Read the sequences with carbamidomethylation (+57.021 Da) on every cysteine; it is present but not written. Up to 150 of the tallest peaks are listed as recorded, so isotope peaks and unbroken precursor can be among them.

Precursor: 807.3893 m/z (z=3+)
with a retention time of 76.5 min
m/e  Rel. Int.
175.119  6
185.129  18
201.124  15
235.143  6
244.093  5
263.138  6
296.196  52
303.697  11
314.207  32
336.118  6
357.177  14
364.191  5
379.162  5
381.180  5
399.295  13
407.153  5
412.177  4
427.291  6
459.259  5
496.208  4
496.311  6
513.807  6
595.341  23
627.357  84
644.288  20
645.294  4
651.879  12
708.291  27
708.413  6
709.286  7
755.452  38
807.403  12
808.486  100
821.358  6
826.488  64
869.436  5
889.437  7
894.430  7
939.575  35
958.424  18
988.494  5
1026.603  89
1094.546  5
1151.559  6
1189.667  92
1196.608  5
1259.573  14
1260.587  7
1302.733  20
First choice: LAGDYVAEQTITTVHLPDDSM[+15.9949]K, probability 0.90
Modifications: oxidation on M21 | Formula: C104H166N26O38S | Calculated monoisotopic mass: 2419.1577 Da | Bond coverage: 8 of 21 | Taxon: Streptococcus mutans | Neutral mass: 2419.146 Da
Peak annotations:
- 185.13: b2
- 357.18: b4
- 381.18: y3
- 496.21: y4
- 644.29: y6-CH4SO
- 645.29: y6-CH4SO M+1
- 708.29: y6
- 821.36: y7
- 894.43: y8-CH4SO
- 958.42: y8
- 1094.55: y10-CH4SO
- 1259.57: y11
- 1260.59: y11 M+1

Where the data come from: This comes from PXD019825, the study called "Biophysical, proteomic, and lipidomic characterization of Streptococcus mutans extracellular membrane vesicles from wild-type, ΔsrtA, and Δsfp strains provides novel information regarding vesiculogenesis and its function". The sample under study is from Streptococcus mutans serotype C. The proteins were cleaved with trypsin. MS used: Q Exactive HF.